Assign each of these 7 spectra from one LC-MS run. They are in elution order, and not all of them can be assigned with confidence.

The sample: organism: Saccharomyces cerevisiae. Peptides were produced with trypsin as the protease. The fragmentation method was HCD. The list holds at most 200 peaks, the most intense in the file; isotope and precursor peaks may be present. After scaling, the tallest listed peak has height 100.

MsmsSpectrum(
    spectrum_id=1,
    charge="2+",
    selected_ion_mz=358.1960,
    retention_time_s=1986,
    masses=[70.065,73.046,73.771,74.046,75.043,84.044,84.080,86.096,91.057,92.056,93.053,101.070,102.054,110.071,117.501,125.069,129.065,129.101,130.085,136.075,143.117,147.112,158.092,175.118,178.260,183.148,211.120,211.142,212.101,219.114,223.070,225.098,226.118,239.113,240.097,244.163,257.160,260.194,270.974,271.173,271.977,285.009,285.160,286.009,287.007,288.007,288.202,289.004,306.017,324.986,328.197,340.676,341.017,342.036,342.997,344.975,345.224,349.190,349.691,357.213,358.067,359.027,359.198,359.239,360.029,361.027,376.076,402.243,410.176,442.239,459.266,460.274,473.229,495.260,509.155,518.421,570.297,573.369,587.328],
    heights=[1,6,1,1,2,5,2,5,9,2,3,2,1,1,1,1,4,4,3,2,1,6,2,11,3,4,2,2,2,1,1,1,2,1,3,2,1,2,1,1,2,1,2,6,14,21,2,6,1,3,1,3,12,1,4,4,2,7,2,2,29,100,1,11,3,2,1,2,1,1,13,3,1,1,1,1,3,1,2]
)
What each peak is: [(84.044, "immonium Q-NH3"), (86.096, "immonium L/I"), (101.070, "a1+"), (158.092, "y1-NH3+"), (175.118, "y1+"), (239.113, "b2-H2O+"), (240.097, "b2-NH3+"), (271.173, "y2-NH3+"), (288.202, "y2+"), (328.197, "y3-NH3+"), (345.224, "y3+"), (349.190, "prec-H2O++"), (349.691, "prec-H2O++ 13C"), (402.243, "y4+"), (410.176, "b5-H2O+"), (442.239, "y5-NH3+"), (459.266, "y5+"), (570.297, "y6-NH3+"), (587.328, "y6+")]
Interpretation: QQGGGIR
P(correct): 0.98
PTMs: none
Calculated mass: 714.3773 Da
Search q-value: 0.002

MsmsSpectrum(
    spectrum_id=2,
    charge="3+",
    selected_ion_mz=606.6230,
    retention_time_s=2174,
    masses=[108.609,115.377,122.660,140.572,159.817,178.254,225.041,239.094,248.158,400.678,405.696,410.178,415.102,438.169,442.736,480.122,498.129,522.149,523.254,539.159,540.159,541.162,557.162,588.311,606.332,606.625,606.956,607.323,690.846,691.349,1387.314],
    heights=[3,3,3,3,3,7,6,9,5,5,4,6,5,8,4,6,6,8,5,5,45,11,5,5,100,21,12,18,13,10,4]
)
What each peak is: [(405.696, "y7++"), (410.178, "a5+"), (438.169, "b5+"), (606.625, "prec+++"), (606.956, "prec+++ 13C"), (690.846, "y13++"), (691.349, "y13++ 13C")]
Interpretation: GDAGHPSIATTHNHSTSK
P(correct): 0.60

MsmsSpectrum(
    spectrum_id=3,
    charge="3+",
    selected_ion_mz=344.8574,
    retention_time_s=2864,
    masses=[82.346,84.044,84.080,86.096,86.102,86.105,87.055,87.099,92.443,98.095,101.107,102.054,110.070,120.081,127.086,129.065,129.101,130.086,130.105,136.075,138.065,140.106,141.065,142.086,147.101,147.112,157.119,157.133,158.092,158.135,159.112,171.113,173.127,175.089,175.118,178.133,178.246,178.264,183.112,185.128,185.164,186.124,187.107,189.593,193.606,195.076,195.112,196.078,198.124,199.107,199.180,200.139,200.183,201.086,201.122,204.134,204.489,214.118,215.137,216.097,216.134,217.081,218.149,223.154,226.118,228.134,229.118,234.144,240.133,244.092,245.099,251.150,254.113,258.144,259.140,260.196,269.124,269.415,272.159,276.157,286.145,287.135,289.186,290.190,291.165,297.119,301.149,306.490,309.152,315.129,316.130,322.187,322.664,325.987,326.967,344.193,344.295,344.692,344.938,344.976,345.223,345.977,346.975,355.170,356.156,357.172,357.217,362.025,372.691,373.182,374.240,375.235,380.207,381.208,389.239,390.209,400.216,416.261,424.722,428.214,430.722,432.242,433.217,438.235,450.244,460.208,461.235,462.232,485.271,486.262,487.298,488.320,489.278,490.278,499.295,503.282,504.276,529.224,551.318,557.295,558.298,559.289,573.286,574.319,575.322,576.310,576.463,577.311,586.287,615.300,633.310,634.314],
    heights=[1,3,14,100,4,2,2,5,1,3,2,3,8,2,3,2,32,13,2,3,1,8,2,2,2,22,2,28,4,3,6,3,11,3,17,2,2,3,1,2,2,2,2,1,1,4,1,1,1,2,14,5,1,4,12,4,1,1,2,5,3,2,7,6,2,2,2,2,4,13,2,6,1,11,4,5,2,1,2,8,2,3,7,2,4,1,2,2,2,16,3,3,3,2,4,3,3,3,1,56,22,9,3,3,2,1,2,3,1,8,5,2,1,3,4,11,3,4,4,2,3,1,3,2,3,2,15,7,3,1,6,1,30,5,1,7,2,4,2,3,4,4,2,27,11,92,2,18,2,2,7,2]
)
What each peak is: [(84.044, "immonium E-H2O"), (84.080, "immonium K-NH3"), (86.096, "immonium L/I"), (101.107, "a1+"), (102.054, "immonium E"), (129.101, "y1-H2O+"), (130.086, "y1-NH3+"), (130.105, "y1-H2O+ 13C"), (147.112, "y1+"), (216.134, "a2+"), (226.118, "b2-H2O+"), (258.144, "y2-H2O+"), (272.159, "int(ASL)"), (276.157, "y2+"), (322.664, "b6++"), (357.217, "b3+"), (389.239, "y3+"), (486.262, "b4+"), (557.295, "b5+")]
Interpretation: KDLEASLEK
P(correct): 0.45

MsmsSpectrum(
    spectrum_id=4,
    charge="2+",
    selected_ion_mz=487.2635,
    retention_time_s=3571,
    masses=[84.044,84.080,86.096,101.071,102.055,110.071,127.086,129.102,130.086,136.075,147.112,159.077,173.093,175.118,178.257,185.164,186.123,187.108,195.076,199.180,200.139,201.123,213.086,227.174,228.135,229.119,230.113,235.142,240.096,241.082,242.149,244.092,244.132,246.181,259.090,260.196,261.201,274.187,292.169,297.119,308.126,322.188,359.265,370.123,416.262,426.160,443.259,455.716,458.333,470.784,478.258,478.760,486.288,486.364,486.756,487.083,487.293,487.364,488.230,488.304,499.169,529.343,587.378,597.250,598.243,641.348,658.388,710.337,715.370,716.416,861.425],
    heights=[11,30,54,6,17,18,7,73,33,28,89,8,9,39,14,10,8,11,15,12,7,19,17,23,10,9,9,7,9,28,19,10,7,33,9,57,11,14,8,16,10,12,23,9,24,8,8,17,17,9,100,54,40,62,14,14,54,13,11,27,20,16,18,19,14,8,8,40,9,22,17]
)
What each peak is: [(84.044, "immonium E-H2O"), (84.080, "immonium K-NH3"), (86.096, "immonium L/I"), (101.071, "a1+"), (102.055, "immonium E"), (129.102, "y1-H2O+"), (130.086, "y1-NH3+"), (147.112, "y1+"), (201.123, "int(EV-CO)"), (229.119, "int(EV)"), (230.113, "a2+"), (240.096, "b2-H2O+"), (241.082, "b2-NH3+"), (246.181, "y2+"), (259.090, "int(EE)"), (359.265, "y3+"), (370.123, "b3-NH3+"), (458.333, "y4+"), (478.258, "prec-H2O++"), (478.760, "prec-H2O++ 13C"), (499.169, "b4-NH3+"), (587.378, "y5+"), (597.250, "b5-H2O+"), (710.337, "b6-H2O+"), (716.416, "y6+")]
Interpretation: QEEEVLVK
P(correct): 0.98
PTMs: none
Calculated mass: 972.5128 Da
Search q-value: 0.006

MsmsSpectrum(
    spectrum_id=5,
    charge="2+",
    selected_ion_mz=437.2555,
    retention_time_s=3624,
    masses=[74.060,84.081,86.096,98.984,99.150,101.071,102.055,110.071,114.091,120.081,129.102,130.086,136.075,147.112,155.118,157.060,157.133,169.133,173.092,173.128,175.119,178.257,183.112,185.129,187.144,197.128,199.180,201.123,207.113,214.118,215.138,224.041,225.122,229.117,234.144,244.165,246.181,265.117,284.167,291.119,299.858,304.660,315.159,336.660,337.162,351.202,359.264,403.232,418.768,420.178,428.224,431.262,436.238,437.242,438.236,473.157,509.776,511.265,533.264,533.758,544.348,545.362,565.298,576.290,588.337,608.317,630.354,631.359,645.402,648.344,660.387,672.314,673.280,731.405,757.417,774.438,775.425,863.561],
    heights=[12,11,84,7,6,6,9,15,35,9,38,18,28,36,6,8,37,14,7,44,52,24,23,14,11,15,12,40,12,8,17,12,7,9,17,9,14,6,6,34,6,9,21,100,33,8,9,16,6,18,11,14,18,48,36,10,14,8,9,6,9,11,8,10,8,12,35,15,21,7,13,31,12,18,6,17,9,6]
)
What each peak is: [(84.081, "immonium K-NH3"), (86.096, "immonium L/I"), (129.102, "y1-H2O+"), (130.086, "y1-NH3+"), (147.112, "y1+"), (214.118, "b2+"), (246.181, "y2+"), (359.264, "y3+"), (545.362, "y5+"), (660.387, "y6+"), (774.438, "y7+")]
Interpretation: VNDSVLVK
P(correct): 0.90
PTMs: none
Calculated mass: 872.4967 Da
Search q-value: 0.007

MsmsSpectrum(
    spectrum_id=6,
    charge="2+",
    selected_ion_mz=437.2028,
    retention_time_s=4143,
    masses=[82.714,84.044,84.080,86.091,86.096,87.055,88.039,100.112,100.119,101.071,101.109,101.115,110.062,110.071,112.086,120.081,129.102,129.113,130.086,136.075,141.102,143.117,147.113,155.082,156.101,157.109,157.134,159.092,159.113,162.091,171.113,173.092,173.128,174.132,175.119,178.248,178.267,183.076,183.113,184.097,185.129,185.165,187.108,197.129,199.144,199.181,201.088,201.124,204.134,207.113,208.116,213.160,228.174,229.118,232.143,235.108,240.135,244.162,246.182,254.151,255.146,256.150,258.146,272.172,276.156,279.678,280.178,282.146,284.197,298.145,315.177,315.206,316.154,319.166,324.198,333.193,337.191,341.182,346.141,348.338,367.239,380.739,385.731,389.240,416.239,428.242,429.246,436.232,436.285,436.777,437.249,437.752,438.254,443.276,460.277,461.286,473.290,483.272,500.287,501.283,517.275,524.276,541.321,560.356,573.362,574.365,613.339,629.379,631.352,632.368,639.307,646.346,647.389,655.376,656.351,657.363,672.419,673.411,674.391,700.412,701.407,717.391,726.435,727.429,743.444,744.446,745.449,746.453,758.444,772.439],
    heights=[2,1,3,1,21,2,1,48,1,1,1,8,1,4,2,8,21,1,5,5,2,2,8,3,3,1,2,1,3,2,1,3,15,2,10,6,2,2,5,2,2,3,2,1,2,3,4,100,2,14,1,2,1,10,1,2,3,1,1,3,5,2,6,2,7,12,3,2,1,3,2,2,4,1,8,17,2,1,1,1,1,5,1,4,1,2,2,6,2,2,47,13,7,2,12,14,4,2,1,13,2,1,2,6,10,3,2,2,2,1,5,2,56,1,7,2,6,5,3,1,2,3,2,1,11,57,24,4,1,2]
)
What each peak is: [(84.044, "immonium E-H2O"), (84.080, "immonium K-NH3"), (88.039, "immonium D"), (101.109, "immonium K"), (120.081, "immonium F"), (129.102, "y1-H2O+"), (130.086, "y1-NH3+"), (147.113, "y1+"), (207.113, "a2+"), (208.116, "a2+ 13C"), (235.108, "b2+"), (258.146, "y2-H2O+"), (276.156, "y2+"), (524.276, "y4+"), (639.307, "y5+")]
Interpretation: SFDTFEK
P(correct): 0.45

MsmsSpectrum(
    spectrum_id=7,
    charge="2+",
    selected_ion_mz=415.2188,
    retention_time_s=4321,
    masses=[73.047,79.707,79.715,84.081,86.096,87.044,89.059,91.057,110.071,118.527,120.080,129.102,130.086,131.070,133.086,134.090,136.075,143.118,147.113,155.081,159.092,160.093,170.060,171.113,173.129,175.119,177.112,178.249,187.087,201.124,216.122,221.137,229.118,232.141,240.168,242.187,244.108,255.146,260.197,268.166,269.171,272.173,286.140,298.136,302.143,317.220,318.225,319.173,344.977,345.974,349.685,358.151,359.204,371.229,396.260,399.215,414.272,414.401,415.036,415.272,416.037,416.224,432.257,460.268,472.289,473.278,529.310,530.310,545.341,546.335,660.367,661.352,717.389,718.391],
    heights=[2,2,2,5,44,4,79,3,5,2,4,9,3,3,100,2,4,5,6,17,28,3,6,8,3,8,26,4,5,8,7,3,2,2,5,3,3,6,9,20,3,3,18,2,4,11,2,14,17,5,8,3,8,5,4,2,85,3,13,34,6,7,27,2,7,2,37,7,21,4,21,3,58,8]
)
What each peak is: -
Interpretation: unknown